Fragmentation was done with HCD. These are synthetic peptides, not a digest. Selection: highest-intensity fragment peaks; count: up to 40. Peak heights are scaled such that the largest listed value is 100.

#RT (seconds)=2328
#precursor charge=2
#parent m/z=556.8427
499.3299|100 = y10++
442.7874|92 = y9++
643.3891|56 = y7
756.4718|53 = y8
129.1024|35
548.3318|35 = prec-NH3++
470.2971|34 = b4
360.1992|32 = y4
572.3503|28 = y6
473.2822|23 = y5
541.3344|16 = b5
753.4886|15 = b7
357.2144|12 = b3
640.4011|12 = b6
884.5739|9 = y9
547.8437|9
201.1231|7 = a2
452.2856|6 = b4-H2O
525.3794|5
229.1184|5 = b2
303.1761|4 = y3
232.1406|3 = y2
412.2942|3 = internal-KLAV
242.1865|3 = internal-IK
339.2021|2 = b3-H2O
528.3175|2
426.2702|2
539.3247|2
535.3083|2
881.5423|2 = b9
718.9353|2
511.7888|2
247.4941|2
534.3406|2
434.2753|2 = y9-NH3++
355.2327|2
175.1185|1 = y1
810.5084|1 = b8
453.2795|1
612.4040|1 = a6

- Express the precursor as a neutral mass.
  1111.671 Da = 2 × (m/z − 1.00728).

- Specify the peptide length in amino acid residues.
  It has 11 residues.

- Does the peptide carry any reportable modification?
  No.

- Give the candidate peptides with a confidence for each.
  - DIKLAVLGAGR | 0.99